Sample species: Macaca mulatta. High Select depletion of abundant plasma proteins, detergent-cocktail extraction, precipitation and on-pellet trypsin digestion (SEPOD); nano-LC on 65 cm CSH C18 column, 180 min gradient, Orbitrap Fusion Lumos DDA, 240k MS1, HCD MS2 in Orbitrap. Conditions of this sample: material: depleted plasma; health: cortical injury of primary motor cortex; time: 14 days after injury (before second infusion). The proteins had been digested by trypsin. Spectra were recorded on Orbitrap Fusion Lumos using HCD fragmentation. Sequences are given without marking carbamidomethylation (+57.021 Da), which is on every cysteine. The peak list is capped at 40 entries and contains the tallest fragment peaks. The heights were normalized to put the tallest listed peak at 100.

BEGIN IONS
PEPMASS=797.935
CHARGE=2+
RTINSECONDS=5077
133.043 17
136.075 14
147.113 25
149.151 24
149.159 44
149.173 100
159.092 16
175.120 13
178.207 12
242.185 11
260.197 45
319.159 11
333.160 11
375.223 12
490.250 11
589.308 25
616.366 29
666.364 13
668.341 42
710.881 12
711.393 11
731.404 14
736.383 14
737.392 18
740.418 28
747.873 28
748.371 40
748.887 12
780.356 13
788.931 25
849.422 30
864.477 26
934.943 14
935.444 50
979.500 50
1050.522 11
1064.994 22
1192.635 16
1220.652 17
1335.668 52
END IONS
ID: DRFAVFKDAGLDLK, secure
Theoretical neutral mass: 1593.8515 Da
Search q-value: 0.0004
Protein: Complement C3 (LOC714514, A0A5F7ZKP5)
Taxon: Macaca mulatta
Measured neutral mass: 1593.855 Da
Fragment matches: 147.113: y1, 260.197: y2, 375.223: y3, 616.366: y6, 731.404: y7, 740.418: y13²⁺, 589.308: b5, 736.383: b6, 864.477: b7, 979.500: b8, 1050.522: b9, 1220.652: b11, 1335.668: b12, 668.341: b12²⁺, 242.185: y2-H2O, 788.931: p-H2O²⁺